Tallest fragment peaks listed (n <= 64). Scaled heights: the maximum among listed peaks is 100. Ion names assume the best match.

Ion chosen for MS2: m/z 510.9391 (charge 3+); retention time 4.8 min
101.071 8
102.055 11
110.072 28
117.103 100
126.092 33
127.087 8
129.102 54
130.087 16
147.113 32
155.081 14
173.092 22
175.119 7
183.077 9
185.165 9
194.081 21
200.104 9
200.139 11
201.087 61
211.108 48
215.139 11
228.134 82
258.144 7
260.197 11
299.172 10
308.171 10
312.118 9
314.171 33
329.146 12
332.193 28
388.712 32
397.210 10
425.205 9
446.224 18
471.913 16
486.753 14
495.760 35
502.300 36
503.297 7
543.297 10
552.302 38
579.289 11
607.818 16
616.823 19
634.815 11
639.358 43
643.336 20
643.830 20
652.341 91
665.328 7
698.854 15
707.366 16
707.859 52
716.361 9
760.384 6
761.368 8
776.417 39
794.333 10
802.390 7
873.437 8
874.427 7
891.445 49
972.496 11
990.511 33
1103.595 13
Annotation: 147.113 y(1), 332.193 y(3), 502.300 y(4), 639.358 y(5), 776.417 y(6), 388.712 y(6)^2, 891.445 y(7), 446.224 y(7)^2, 990.511 y(8), 495.760 y(8)^2, 1103.595 y(9), 552.302 y(9)^2, 616.823 y(10)^2, 652.341 y(11)^2, 228.134 b(2), 299.172 b(3), 129.102 y(1)-H2O, 130.087 y(1)-NH3, 258.144 y(2)-NH3, 873.437 y(7)-H2O, 972.496 y(8)-H2O, 486.753 y(8)-H2O^2, 543.297 y(9)-H2O^2, 607.818 y(10)-H2O^2, 643.336 y(11)-H2O^2, 643.830 y(11)-NH3^2, 707.366 y(12)-H2O^2, 707.859 y(12)-NH3^2, 211.108 b(2)-NH3, 200.139 a(2), 173.092 internal AE-CO, 183.077 internal AE-H2O, 200.104 internal QA, 201.087 internal AE, 308.171 internal HK[Acetyl], 314.171 internal AEI, 329.146 internal QAE, 101.071 Q immonium, 102.055 E immonium, 110.072 H immonium, 126.092 K(ac)-NH3 immonium
Sequences that fit:
- VQAEIVDHHK[Acetyl]GQK, probability 99%
Mods: acetylation on K10 | Chemical formula: C66H107N21O21 | Calculated monoisotopic mass: 1529.7950 Da | Mass error: +0.3 ppm | Share of listed intensity explained: 78% | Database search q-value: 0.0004 | Species: Streptomyces coelicolor | Neutral mass: 1529.795 Da | Order not shown by the fragments: V1-Q2, G11-Q12

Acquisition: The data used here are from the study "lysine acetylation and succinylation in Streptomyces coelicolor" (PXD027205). The material is from Streptomyces coelicolor. Recorded for this sample: strain: M145; material: mycelium cells; medium: TSB with 50 mM glucose; time: log phase, 2 days. The peptides come from proteins digested with trypsin. The measurements used Q Exactive HF-X as the mass spectrometer and HCD for fragmentation.